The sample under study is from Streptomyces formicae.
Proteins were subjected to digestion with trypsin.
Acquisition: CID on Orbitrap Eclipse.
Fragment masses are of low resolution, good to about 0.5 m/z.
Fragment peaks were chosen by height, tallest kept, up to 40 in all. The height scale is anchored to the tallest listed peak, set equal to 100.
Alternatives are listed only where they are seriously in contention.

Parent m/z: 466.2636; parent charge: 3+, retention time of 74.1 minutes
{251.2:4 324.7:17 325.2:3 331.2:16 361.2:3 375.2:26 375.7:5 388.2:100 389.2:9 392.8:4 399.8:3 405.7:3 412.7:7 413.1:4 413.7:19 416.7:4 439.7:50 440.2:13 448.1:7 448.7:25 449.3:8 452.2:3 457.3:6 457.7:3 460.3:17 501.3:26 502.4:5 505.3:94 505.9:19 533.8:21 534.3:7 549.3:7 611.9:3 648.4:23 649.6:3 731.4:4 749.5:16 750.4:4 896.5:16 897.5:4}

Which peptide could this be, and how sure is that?
#1 (+304.21)-DEVTFLGGVR 0.99

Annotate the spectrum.
251.2	y5++
324.7	y6++
331.2	y3+
375.2	y7++
388.2	y4+
389.2	y4+ 13C
439.7	b5-H2O++
448.7	b5++
460.3	prec-H2O+++
501.3	y5+
502.4	y5+ 13C
505.3	b6++
533.8	b7++
549.3	b2+
611.9	b9++
648.4	y6+ or b3+
749.5	y7+ or b4+
896.5	b5+
897.5	b5+ 13C

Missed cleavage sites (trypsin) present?
There are none.

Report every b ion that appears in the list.
b2, b5, b6, b7 and b9.